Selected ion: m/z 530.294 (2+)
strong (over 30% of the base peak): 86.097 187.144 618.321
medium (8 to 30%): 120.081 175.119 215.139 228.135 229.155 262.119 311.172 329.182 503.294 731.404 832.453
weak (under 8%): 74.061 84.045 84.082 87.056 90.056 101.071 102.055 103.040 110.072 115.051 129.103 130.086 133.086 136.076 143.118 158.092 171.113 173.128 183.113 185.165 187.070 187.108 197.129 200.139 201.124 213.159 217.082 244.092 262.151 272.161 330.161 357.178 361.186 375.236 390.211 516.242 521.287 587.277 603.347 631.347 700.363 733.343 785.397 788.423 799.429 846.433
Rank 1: GGITLDQLSR
Estimated probability: 0.99
Mods: none; Formula: C44H78N14O16; Cleavages seen: 8 of 9; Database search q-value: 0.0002; Protein match: Aminotransferase, class II (MXAN_3748, Q1D5Z3); Residues: 435-444; Taxon: Myxococcus xanthus; Neutral mass: 1058.573 Da
Explained peaks: immonium T at 74.061, immonium Q-17 at 84.045, immonium L/I at 86.097, a2 at 87.056, immonium Q at 101.071, b2 at 115.051, internal GI-28 at 143.118, y1-17 at 158.092, internal GI at 171.113, internal LS-28 at 173.128, y1 at 175.119, internal LS-18 at 183.113, internal IT-28 at 187.144, internal IT-18 at 197.129, a3 at 200.139, internal LS at 201.124, internal IT at 215.139, b3 at 228.135, internal DQ at 244.092, y2 at 262.151, internal GIT at 272.161, b4-18 at 311.172, b4 at 329.182, internal LDQ at 357.178, y3 at 375.236, y4 at 503.294, p-18^2 at 521.287, y5 at 618.321, y6 at 731.404, y7 at 832.453

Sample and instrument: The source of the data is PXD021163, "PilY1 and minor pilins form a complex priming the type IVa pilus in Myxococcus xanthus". The specimen is from Myxococcus xanthus DK 1622. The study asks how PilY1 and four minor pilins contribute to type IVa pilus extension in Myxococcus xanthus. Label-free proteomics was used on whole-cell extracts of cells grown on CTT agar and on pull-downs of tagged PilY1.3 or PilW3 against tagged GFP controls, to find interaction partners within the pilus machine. Conditions of this sample: strain: DK1622 derivative. enzyme=trypsin. Tandem mass spectra were obtained on Q Exactive.